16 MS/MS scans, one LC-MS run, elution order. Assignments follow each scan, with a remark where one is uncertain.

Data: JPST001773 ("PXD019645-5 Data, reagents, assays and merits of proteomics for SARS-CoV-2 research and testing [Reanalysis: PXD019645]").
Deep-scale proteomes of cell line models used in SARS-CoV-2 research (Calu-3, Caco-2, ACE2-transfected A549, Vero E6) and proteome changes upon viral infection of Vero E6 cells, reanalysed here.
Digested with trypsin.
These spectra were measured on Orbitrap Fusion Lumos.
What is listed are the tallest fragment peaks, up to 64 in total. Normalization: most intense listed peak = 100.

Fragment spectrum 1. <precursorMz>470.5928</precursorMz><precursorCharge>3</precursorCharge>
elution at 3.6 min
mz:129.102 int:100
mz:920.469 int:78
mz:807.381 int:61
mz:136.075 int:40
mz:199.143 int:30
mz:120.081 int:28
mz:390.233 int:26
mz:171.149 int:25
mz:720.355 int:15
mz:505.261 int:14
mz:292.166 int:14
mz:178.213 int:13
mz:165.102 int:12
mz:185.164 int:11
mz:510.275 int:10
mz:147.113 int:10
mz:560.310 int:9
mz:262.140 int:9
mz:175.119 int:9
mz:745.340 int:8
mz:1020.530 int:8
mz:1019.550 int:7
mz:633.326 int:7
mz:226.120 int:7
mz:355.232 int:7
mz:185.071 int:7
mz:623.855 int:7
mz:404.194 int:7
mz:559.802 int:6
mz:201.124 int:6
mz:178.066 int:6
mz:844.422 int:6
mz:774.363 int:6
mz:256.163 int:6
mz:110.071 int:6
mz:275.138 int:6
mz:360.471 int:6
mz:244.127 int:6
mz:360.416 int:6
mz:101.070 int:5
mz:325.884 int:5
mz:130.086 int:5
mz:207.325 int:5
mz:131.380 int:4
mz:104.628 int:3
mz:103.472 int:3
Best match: YKVVLSSQDKDK
Confidence in the match: 0.99
Modifications: none
Mass error: +0.3 ppm
Backbone bonds with an ion: 11 of 11
Measured neutral mass: 1408.757 Da
Peaks accounted for: 101.070 = imm(Q), 129.102 = y1-H2O, 130.086 = y1-NH3, 136.075 = imm(Y), 147.113 = y1, 171.149 = int(VV-CO), 199.143 = int(VV), 201.124 = int(LS), 244.127 = y2-H2O, 262.140 = y2, 275.138 = b2-NH3, 292.166 = b2, 390.233 = y3, 404.194 = y7++, 505.261 = y4, 510.275 = y9++, 559.802 = y10++, 623.855 = y11++, 633.326 = y5, 720.355 = y6, 807.381 = y7, 920.469 = y8, 1019.550 = y9, 1020.530 = b9

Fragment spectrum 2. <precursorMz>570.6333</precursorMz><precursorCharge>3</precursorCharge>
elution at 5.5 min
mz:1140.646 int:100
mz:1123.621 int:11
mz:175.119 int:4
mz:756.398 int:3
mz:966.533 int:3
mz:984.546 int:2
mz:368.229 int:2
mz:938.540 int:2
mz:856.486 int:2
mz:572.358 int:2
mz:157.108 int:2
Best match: GGPHLPQHLQDQVQR
Confidence in the match: 0.60
Also possible: anything else (confidence 0.40)
Measured neutral mass: 1708.878 Da
Peaks accounted for: 157.108 = y1-H2O, 175.119 = y1

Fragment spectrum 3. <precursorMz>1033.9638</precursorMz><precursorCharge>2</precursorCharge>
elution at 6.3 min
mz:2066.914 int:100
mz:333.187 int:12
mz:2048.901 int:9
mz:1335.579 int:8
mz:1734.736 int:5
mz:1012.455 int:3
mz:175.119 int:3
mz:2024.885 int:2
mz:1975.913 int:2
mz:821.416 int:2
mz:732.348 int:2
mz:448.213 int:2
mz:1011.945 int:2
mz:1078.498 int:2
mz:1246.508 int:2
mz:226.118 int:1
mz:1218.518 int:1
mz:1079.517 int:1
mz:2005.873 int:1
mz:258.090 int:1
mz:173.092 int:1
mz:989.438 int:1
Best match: ATATAC[Carbamidomethyl]RPC[Carbamidomethyl]PC[Carbamidomethyl]PYIDASR
Confidence in the match: 0.90
Modifications: carbamidomethylation on C6, carbamidomethylation on C9 and carbamidomethylation on C11
Mass error: -0.1 ppm
Backbone bonds with an ion: 7 of 17
Measured neutral mass: 2065.913 Da
Peaks accounted for: 173.092 = b2, 175.119 = y1, 226.118 = b3-H2O, 333.187 = y3, 448.213 = y4, 732.348 = b7, 821.416 = y7, 989.438 = b9, 1078.498 = y9, 1218.518 = a11, 1246.508 = b11, 1335.579 = y11, 1734.736 = b15, 2066.914 = precursor

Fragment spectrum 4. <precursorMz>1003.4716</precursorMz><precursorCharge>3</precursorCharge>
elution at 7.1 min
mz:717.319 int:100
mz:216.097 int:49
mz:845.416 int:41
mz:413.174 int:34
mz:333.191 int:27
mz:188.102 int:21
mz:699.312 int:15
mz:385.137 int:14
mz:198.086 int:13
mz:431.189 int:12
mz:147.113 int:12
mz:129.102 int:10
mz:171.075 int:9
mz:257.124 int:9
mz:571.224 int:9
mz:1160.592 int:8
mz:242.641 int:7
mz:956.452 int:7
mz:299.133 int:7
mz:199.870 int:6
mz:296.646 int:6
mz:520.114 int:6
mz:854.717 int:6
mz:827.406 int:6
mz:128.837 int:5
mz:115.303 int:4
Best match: NTNTINNGTQQQAQSM[Oxidation]TTTIKPGDDWK
Confidence in the match: 0.90
Modifications: oxidation on M16
Mass error: -0.4 ppm
Backbone bonds with an ion: 7 of 26
Measured neutral mass: 3007.393 Da
Peaks accounted for: 129.102 = y1-H2O, 147.113 = y1, 188.102 = a2, 198.086 = b2-H2O, 216.097 = b2, 257.124 = int(QQ), 333.191 = y2, 385.137 = int(PGDD), 413.174 = b4-H2O, 431.189 = b4, 699.312 = y6-H2O, 717.319 = y6, 827.406 = y7-H2O, 845.416 = y7, 1160.592 = y10

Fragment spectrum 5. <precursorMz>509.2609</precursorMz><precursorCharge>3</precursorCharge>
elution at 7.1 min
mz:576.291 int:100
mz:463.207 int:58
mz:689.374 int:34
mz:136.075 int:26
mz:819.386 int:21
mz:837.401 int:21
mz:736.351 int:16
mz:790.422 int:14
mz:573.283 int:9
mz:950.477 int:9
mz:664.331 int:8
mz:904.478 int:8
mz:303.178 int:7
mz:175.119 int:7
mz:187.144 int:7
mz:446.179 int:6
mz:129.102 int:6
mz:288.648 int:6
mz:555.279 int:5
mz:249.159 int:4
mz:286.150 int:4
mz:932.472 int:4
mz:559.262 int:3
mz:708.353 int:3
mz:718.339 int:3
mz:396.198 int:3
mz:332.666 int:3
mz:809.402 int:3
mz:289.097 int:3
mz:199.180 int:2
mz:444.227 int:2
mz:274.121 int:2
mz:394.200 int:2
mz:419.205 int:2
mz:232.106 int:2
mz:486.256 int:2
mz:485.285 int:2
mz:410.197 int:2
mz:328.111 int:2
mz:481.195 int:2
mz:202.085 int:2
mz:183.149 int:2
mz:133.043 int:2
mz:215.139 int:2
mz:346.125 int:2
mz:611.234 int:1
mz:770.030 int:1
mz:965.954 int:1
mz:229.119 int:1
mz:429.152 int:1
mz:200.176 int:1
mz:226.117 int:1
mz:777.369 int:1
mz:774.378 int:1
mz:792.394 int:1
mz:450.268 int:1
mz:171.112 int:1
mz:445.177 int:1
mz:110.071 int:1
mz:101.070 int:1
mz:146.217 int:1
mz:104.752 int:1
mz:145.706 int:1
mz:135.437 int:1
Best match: KVEESYTILC[Carbamidomethyl]QR
Confidence in the match: 0.99
Modifications: carbamidomethylation on C10
Mass error: +0.2 ppm
Backbone bonds with an ion: 8 of 11
Measured neutral mass: 1524.761 Da
Peaks accounted for: 101.070 = imm(Q), 133.043 = imm(C(cam)), 136.075 = imm(Y), 175.119 = y1, 187.144 = int(TI-CO), 200.176 = a2, 215.139 = int(TI), 229.119 = int(VE), 232.106 = y3++, 274.121 = int(LC[Carbamidomethyl]), 286.150 = y2-NH3, 288.648 = y4++, 289.097 = int(C[Carbamidomethyl]Q), 303.178 = y2, 328.111 = int(EES-H2O), 346.125 = int(EES), 410.197 = b7-H2O++, 419.205 = b7++, 446.179 = y3-NH3, 463.207 = y3, 481.195 = int(ESYT), 486.256 = b4, 555.279 = b5-H2O, 559.262 = y4-NH3, 573.283 = b5, 576.291 = y4, 689.374 = y5, 708.353 = a6, 718.339 = b6-H2O, 736.351 = b6, 790.422 = y6, 809.402 = a7, 819.386 = b7-H2O, 837.401 = b7, 932.472 = b8-H2O, 950.477 = b8

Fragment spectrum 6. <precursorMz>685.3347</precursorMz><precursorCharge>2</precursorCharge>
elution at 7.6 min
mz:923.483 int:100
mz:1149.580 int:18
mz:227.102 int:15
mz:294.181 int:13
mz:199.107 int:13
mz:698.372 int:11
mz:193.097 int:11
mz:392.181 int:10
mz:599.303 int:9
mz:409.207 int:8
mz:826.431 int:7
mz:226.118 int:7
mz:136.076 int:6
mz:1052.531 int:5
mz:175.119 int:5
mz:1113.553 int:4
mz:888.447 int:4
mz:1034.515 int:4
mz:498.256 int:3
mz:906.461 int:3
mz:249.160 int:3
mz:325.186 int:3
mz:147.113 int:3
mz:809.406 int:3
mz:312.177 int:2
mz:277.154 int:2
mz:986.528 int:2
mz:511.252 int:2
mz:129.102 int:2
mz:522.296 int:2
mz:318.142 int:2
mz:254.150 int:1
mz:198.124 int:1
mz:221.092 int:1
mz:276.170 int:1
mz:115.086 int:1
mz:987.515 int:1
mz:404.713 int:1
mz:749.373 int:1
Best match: GYPEPQVTWHR
Confidence in the match: 0.99
Modifications: none
Mass error: -1.9 ppm
Backbone bonds with an ion: 9 of 10
Measured neutral mass: 1368.655 Da
Peaks accounted for: 136.076 = imm(Y), 175.119 = y1, 193.097 = a2, 198.124 = int(PQ-CO), 199.107 = int(PE-CO), 221.092 = b2, 226.118 = int(PQ), 227.102 = int(PE), 312.177 = y2, 318.142 = b3, 325.186 = int(PQV), 404.713 = y6-H2O++, 498.256 = y3, 599.303 = y4, 698.372 = y5, 749.373 = int(PQVTWH), 809.406 = y6-NH3, 826.431 = y6, 906.461 = y7-NH3, 923.483 = y7, 1034.515 = y8-H2O, 1052.531 = y8, 1149.580 = y9

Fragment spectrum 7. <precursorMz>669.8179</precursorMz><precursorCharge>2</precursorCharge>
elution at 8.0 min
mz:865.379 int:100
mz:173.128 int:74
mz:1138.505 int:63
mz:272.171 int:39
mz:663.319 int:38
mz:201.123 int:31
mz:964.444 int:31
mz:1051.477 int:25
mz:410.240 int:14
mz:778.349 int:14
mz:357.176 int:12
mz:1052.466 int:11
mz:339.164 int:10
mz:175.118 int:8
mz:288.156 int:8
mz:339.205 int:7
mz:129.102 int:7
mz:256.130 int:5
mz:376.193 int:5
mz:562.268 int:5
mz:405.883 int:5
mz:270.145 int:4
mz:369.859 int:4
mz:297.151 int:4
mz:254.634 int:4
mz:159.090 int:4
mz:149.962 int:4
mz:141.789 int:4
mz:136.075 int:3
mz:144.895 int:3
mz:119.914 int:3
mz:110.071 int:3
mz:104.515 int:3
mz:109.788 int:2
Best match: SLSSVSDTWNSR
Confidence in the match: 0.99
Modifications: none
Mass error: +0.1 ppm
Backbone bonds with an ion: 9 of 11
Measured neutral mass: 1337.621 Da
Peaks accounted for: 159.090 = imm(W), 173.128 = a2, 175.118 = y1, 201.123 = b2, 270.145 = b3-H2O, 288.156 = b3, 357.176 = b4-H2O, 376.193 = y3, 562.268 = y4, 663.319 = y5, 778.349 = y6, 865.379 = y7, 964.444 = y8, 1051.477 = y9, 1138.505 = y10

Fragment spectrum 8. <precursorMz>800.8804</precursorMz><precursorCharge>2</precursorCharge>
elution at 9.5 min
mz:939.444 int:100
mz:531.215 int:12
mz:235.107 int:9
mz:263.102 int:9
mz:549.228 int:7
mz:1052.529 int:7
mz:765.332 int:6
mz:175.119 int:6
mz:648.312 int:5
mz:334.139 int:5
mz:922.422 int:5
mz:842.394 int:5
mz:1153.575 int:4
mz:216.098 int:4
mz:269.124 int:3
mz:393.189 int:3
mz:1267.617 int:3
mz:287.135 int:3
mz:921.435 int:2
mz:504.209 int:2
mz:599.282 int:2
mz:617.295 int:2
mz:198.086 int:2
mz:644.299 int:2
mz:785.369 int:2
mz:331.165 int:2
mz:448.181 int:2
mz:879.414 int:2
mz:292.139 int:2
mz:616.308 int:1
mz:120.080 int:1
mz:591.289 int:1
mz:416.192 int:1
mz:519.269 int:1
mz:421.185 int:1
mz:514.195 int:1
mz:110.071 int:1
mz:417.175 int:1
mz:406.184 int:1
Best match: DFANTIPGHGGIMDR
Confidence in the match: 0.99
Modifications: none
Mass error: -0.1 ppm
Backbone bonds with an ion: 11 of 14
Measured neutral mass: 1599.746 Da
Peaks accounted for: 110.071 = imm(H), 120.080 = imm(F), 175.119 = y1, 198.086 = int(NT-H2O), 216.098 = int(NT), 235.107 = a2, 263.102 = b2, 269.124 = int(ANT-H2O), 287.135 = int(ANT), 292.139 = int(PGH), 334.139 = b3, 393.189 = y7++, 406.184 = int(PGHGG), 421.185 = y3, 448.181 = b4, 519.269 = int(PGHGGI), 531.215 = b5-H2O, 549.228 = b5, 591.289 = y5, 644.299 = b6-H2O, 648.312 = y6, 785.369 = y7, 842.394 = y8, 921.435 = y9-H2O, 922.422 = y9-NH3, 939.444 = y9, 1052.529 = y10, 1153.575 = y11, 1267.617 = y12

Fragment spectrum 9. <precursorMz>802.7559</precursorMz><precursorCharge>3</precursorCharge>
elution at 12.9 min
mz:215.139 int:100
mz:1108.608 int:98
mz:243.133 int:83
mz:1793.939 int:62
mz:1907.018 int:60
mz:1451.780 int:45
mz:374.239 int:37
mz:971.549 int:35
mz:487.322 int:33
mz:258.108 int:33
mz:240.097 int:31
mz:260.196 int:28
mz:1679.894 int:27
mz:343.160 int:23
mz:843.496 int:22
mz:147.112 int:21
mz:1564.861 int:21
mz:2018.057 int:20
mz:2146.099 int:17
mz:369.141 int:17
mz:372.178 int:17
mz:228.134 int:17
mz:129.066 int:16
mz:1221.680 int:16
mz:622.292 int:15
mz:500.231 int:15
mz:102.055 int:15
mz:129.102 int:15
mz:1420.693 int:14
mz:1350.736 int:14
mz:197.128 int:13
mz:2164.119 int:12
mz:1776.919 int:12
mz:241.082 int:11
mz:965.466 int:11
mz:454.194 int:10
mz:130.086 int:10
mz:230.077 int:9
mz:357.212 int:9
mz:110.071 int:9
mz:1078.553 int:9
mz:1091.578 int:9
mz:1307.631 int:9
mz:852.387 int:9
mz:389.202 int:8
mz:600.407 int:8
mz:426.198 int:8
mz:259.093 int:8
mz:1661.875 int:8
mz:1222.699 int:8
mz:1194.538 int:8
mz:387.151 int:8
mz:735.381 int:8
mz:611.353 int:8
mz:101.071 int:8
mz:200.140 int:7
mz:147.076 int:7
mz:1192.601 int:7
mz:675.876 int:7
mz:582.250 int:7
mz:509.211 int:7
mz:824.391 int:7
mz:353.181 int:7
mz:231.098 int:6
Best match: LEEQLNDLTELHQNEILNLK
Confidence in the match: 0.99
Modifications: none
Mass error: +0.9 ppm
Backbone bonds with an ion: 17 of 19
Measured neutral mass: 2405.246 Da
Peaks accounted for: 101.071 = imm(Q), 102.055 = imm(E), 110.071 = imm(H), 129.102 = y1-H2O, 130.086 = y1-NH3, 147.112 = y1, 200.140 = int(LN-CO), 215.139 = a2, 228.134 = int(LN), 230.077 = int(ND), 231.098 = int(TE), 240.097 = int(EQ-H2O), 241.082 = int(EE-H2O), 243.133 = b2, 258.108 = int(EQ), 259.093 = int(EE), 260.196 = y2, 343.160 = int(LND), 357.212 = y3-NH3, 369.141 = int(EEQ-H2O), 372.178 = b3, 374.239 = y3, 387.151 = int(EEQ), 487.322 = y4, 500.231 = b4, 509.211 = int(HQNE), 600.407 = y5, 611.353 = y10++, 675.876 = y11++, 843.496 = y7, 971.549 = y8, 1091.578 = y9-NH3, 1108.608 = y9, 1350.736 = y11, 1451.780 = y12, 1564.861 = y13, 1661.875 = y14-H2O, 1679.894 = y14, 1776.919 = y15-NH3, 1793.939 = y15, 1907.018 = y16, 2018.057 = y17-NH3, 2146.099 = y18-H2O, 2164.119 = y18

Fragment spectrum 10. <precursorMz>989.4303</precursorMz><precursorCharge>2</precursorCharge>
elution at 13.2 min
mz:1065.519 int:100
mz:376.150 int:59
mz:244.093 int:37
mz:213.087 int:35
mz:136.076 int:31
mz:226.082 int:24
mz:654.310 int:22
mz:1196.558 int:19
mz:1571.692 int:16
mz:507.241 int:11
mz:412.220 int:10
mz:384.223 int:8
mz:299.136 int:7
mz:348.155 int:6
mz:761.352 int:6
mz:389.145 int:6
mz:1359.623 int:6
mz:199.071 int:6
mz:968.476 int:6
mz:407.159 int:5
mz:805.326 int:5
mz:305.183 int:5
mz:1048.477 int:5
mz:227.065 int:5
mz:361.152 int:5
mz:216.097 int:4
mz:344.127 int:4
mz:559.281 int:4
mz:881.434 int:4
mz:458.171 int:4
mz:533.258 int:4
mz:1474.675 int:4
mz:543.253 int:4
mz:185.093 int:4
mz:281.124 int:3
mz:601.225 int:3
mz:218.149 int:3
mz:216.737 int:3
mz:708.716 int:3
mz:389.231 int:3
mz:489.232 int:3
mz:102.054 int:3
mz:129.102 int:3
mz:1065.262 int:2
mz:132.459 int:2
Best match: ENYPDYMPSNIFSDSAK
Confidence in the match: 0.99
Modifications: none
Mass error: -0.1 ppm
Backbone bonds with an ion: 12 of 16
Measured neutral mass: 1976.846 Da
Peaks accounted for: 102.054 = a1, 129.102 = y1-H2O, 136.076 = imm(Y), 185.093 = int(PS), 213.087 = int(PD), 216.097 = a2, 218.149 = y2, 226.082 = b2-H2O, 227.065 = b2-NH3, 244.093 = b2, 281.124 = int(PSN-H2O), 299.136 = int(PSN), 305.183 = y3, 376.150 = int(YPD), 389.145 = b3-H2O, 407.159 = b3, 412.220 = int(PSNI), 489.232 = y5-H2O, 507.241 = y5, 533.258 = y10++, 601.225 = b5-H2O, 654.310 = y6, 881.434 = y8, 968.476 = y9, 1048.477 = y10-NH3, 1065.519 = y10, 1196.558 = y11, 1359.623 = y12, 1474.675 = y13, 1571.692 = y14

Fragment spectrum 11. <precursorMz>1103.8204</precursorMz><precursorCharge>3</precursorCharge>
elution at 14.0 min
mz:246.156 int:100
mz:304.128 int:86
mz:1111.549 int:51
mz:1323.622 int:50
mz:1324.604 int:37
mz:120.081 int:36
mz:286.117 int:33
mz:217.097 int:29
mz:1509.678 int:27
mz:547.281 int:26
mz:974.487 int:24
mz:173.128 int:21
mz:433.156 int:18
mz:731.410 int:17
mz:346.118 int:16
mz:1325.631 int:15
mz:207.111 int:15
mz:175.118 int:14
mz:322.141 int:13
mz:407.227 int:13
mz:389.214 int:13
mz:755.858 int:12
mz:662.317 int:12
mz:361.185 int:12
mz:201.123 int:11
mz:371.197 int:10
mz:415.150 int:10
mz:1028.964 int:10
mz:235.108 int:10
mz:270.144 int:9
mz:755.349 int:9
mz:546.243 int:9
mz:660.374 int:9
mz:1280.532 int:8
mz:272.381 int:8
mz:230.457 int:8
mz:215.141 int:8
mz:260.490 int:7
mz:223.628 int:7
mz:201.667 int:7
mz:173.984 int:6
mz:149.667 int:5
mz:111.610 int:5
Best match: FSSITDTDIC[Carbamidomethyl]NAMAC[Carbamidomethyl]LGEPDHNEALSVDAR
Confidence in the match: 0.90
Modifications: carbamidomethylation on C10 and carbamidomethylation on C15
Mass error: +0.3 ppm
Backbone bonds with an ion: 12 of 29
Measured neutral mass: 3308.439 Da
Peaks accounted for: 120.081 = imm(F), 173.128 = int(SI-CO), 175.118 = y1, 201.123 = int(SI), 207.111 = a2, 215.141 = int(IT), 217.097 = b2-H2O, 235.108 = b2, 246.156 = y2, 304.128 = b3-H2O, 322.141 = b3, 346.118 = int(C[Carbamidomethyl]NA), 361.185 = y3, 433.156 = int(TDTD), 547.281 = y5, 660.374 = y6, 662.317 = y12++, 731.410 = y7, 755.349 = y14++, 974.487 = y9, 1111.549 = y10, 1323.622 = y12, 1509.678 = y14

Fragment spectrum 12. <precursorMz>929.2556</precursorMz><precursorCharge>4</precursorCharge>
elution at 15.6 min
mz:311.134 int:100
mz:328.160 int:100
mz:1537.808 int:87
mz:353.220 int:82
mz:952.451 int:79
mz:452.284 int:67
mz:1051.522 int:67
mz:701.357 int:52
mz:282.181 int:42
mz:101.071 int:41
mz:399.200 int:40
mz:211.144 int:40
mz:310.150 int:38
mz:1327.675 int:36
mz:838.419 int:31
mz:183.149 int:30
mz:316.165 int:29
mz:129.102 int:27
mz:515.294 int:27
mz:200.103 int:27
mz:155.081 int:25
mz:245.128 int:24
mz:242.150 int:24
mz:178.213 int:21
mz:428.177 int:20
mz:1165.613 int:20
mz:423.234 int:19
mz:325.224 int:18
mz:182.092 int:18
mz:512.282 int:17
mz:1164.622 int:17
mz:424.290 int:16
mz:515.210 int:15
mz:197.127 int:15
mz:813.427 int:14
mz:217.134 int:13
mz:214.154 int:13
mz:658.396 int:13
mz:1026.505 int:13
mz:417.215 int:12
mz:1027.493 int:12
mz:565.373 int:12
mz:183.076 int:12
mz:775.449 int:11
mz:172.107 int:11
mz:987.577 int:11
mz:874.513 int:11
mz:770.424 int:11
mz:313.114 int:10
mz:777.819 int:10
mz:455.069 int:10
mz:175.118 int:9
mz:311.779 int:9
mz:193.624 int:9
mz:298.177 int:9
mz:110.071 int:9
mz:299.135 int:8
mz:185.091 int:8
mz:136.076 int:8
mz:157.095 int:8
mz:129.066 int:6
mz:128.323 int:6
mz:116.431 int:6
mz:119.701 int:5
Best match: QAQIPLAAVIKPFATIPSNESPLYLVNHGESGPVR
Confidence in the match: 0.90
Modifications: none
Mass error: -0.2 ppm
Backbone bonds with an ion: 13 of 34
Measured neutral mass: 3712.993 Da
Peaks accounted for: 101.071 = a1, 110.071 = imm(H), 136.076 = imm(Y), 155.081 = int(GP), 157.095 = int(PS-CO), 172.107 = a2, 175.118 = y1, 182.092 = b2-H2O, 183.076 = b2-NH3, 183.149 = int(IP-CO), 185.091 = int(PS), 197.127 = int(PV), 200.103 = b2, 211.144 = int(IP), 214.154 = int(QI-CO), 217.134 = int(PF-CO), 242.150 = int(QI), 245.128 = int(PF), 282.181 = int(PLA), 298.177 = int(IPS), 299.135 = int(PSN), 310.150 = b3-H2O, 311.134 = b3-NH3, 316.165 = int(PFA), 328.160 = b3, 353.220 = int(PLAA), 417.215 = int(PFAT), 423.234 = b4-H2O, 428.177 = int(PSNE), 452.284 = int(QIPL), 515.210 = int(PSNES), 515.294 = y5, 565.373 = int(PLAAVI), 701.357 = y7, 775.449 = b15++, 838.419 = y8, 874.513 = b9-H2O, 952.451 = y9, 1026.505 = y19++, 1051.522 = y10, 1164.622 = y11, 1327.675 = y12, 1537.808 = y14

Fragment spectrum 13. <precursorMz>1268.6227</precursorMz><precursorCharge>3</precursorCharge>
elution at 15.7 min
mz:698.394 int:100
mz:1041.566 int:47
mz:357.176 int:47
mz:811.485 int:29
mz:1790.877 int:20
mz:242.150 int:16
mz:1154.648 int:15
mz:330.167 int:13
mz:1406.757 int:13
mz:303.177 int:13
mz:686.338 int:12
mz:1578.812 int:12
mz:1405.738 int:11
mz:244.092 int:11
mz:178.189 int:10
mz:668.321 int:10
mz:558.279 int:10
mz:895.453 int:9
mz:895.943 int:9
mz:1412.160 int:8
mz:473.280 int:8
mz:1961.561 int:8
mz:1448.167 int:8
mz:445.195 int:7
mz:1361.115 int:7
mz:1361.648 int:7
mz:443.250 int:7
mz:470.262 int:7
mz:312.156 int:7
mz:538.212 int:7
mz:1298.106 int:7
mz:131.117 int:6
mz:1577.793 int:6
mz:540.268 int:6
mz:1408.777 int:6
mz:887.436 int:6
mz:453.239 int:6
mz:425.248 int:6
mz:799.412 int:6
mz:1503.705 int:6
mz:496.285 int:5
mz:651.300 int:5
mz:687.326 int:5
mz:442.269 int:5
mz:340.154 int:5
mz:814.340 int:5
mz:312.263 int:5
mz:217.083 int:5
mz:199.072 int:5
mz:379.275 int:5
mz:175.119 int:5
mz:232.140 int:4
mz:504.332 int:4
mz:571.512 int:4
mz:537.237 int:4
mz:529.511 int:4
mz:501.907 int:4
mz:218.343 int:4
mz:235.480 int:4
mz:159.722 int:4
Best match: LQDISELLATGAGLSESEAEPDGDHNITELPQAVAGR
Confidence in the match: 0.90
Modifications: none
Mass error: -0.9 ppm
Backbone bonds with an ion: 16 of 36
Measured neutral mass: 3802.846 Da
Peaks accounted for: 175.119 = y1, 199.072 = int(SE-H2O), 217.083 = int(SE), 232.140 = y2, 242.150 = b2, 244.092 = int(QD), 303.177 = y3, 312.156 = int(ISE-H2O), 330.167 = int(ISE), 340.154 = b3-NH3, 357.176 = b3, 443.250 = int(ISEL), 445.195 = int(DISE), 453.239 = b4-NH3, 470.262 = b4, 473.280 = y5, 540.268 = b5-NH3, 668.321 = b6-H2O, 686.338 = b6, 698.394 = y7, 799.412 = b7, 811.485 = y8, 895.453 = y17++, 1041.566 = y10, 1154.648 = y11, 1405.738 = y13, 1577.793 = y15

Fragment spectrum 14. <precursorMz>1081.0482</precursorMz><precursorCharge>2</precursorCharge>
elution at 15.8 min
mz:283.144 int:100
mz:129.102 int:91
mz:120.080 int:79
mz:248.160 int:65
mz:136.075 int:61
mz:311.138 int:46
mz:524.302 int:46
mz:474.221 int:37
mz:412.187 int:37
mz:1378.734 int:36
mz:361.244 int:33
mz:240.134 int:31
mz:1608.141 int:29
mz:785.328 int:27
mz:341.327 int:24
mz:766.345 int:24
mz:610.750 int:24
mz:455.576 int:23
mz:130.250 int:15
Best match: FYTEKDPSYFVFLYLTK
Confidence in the match: 0.90
Modifications: none
Mass error: -0.0 ppm
Backbone bonds with an ion: 5 of 16
Measured neutral mass: 2160.082 Da
Peaks accounted for: 120.080 = imm(F), 129.102 = y1-H2O, 136.075 = imm(Y), 248.160 = y2, 283.144 = a2, 311.138 = b2, 361.244 = y3, 412.187 = b3, 474.221 = int(TEKD), 524.302 = y4, 766.345 = b6-H2O

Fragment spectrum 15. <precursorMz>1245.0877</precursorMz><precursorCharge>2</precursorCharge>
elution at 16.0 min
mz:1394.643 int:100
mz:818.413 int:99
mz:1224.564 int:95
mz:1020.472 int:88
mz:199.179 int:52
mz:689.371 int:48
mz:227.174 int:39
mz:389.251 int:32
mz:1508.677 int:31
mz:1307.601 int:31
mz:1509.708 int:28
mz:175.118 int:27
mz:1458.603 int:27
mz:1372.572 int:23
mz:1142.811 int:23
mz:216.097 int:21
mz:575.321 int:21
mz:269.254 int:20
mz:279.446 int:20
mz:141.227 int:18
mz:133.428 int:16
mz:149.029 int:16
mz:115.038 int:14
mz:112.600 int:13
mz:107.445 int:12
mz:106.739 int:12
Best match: LIESLSQM[Oxidation]LSM[Oxidation]GFSDEGGWLTR
Confidence in the match: 0.90
Modifications: oxidation on M8 and oxidation on M11
Mass error: -0.2 ppm
Backbone bonds with an ion: 8 of 21
Measured neutral mass: 2488.161 Da
Peaks accounted for: 175.118 = y1, 199.179 = a2, 216.097 = int(SQ), 227.174 = b2, 389.251 = y3, 575.321 = y4, 689.371 = y6, 818.413 = y7, 1020.472 = y9, 1224.564 = y11, 1307.601 = y12-CH4SO

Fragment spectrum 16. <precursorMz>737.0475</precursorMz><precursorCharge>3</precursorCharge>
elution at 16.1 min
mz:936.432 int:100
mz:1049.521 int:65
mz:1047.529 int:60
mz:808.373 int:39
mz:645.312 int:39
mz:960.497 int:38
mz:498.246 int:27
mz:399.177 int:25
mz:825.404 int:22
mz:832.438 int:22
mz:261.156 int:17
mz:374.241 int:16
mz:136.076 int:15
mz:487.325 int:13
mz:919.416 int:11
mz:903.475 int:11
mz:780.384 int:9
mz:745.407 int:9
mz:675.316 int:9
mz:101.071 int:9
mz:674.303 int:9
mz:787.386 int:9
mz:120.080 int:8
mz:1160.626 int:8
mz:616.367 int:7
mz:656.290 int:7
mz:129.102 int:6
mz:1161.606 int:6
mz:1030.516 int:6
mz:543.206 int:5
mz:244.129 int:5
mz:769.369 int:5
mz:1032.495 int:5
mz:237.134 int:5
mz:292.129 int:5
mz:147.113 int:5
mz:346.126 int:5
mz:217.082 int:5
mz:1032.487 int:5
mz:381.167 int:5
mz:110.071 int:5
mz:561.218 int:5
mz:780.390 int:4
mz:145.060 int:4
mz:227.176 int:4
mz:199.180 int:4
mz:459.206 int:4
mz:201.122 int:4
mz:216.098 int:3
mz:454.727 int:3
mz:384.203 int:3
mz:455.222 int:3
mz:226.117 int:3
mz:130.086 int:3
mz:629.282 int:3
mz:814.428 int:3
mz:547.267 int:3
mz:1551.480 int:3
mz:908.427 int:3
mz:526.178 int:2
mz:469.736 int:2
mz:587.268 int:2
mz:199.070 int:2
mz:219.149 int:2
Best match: NFHVFYQLLSGASEELLNK
Confidence in the match: 0.99
Modifications: none
Mass error: -0.4 ppm
Backbone bonds with an ion: 16 of 18
Measured neutral mass: 2208.121 Da
Peaks accounted for: 101.071 = imm(Q), 110.071 = imm(H), 120.080 = imm(F), 129.102 = y1-H2O, 130.086 = y1-NH3, 136.076 = imm(Y), 145.060 = int(SG), 147.113 = y1, 199.070 = int(SE-H2O), 199.180 = int(LL-CO), 201.122 = int(LS), 216.098 = int(SGA), 217.082 = int(SE), 227.176 = int(LL), 237.134 = int(HV), 244.129 = y2-NH3, 261.156 = y2, 292.129 = int(YQ), 346.126 = int(SEE), 374.241 = y3, 381.167 = b3-H2O, 384.203 = int(FHV), 399.177 = b3, 459.206 = int(SEEL), 487.325 = y4, 498.246 = b4, 547.267 = int(HVFY), 616.367 = y5, 645.312 = b5, 745.407 = y6, 780.384 = a6, 808.373 = b6, 814.428 = y7-H2O, 832.438 = y7, 903.475 = y8, 919.416 = b7-NH3, 936.432 = b7, 960.497 = y9, 1032.495 = b8-NH3, 1047.529 = y10, 1049.521 = b8, 1160.626 = y11